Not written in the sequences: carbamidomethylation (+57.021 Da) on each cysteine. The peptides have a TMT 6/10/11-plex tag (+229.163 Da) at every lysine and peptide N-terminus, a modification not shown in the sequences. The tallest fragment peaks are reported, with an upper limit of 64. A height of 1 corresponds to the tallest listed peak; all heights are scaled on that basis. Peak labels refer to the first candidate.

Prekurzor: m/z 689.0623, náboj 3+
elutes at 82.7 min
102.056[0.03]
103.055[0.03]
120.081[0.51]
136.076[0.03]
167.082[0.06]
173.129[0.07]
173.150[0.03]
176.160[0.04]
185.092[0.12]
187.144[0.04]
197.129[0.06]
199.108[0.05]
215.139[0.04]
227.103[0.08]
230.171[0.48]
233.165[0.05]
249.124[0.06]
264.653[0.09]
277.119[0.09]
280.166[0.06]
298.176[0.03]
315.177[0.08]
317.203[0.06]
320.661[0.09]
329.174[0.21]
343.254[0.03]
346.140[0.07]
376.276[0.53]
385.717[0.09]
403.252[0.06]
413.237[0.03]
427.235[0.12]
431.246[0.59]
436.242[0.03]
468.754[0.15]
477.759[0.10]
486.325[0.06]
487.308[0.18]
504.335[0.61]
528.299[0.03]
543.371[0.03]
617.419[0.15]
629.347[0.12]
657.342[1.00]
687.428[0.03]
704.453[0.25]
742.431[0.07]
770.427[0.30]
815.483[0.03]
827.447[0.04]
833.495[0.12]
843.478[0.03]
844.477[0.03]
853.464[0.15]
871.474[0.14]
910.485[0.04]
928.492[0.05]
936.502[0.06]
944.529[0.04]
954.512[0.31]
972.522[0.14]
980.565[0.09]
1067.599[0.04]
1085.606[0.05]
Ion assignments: 376.276: y1 +K, 504.335: y2 +Q, 617.419: y3 +I, 704.453: y4 +S, 833.495: y5 +E, 980.565: y6 +F, 317.203: b1 +S, 431.246: b2 +N, 528.299: b3 +P, 657.342: b4 +E, 770.427: b5 +L, 871.474: b6 +T, 972.522: b7 +T, 1085.606: b8 +L, 486.325: y2-H2O, 487.308: y2-NH3, 687.428: y4-NH3, 815.483: y5-H2O, 413.237: b2-H2O, 853.464: b6-H2O, 954.512: b7-H2O, 1067.599: b8-H2O, 403.252: a2, 629.347: a4, 742.431: a5, 843.478: a6, 944.529: a7, 187.144: internal LT-CO, 197.129: internal LT-H2O, 199.108: internal PE-CO, 215.139: internal LT, 227.103: internal PE, 249.124: internal FE-CO, 277.119: internal FE, 102.056: Imm-E, 120.081: Imm-F, 230.171: intact tag
Hits:
1) SNPELTTLFESIQK (high, 99%)
Mods: only the fixed ones
Elemental formula: C87[13C]8H155N19[15N]2O29
Theoretical neutral mass: 2064.1509 Da
Precursor mass error: +6.9 ppm
Intensity explained: 78%
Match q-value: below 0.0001
Species: Mus musculus
Order not fixed by the main ion series: none

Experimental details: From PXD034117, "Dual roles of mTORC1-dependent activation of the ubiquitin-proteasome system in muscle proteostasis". The sample was obtained from Mus musculus. Conditions of this sample: material: skeletal muscle. Digestion enzyme: trypsin. Instrument for these spectra: Q Exactive HF.